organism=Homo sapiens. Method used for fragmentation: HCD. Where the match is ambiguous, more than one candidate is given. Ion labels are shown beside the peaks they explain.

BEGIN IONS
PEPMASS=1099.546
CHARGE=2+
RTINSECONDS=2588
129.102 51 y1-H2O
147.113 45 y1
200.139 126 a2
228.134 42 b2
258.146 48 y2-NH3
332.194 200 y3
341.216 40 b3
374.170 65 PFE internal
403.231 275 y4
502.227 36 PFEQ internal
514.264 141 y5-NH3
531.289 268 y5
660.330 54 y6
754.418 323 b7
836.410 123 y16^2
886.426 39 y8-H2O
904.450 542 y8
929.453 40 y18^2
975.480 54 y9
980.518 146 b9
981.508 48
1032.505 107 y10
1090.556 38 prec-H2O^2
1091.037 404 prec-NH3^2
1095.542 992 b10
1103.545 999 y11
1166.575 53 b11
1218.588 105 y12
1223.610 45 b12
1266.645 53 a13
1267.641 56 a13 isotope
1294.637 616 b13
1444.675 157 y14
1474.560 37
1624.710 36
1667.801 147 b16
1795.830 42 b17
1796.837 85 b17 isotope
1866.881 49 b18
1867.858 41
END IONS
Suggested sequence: NILGEARPEDAGAPFEQAGQK
P(correct): 0.99
Alternatives: none found
Modified residues: none
Molecular formula: C94H148N28O33
Monoisotopic mass: 2197.0764 Da
Share of listed intensity explained: 98%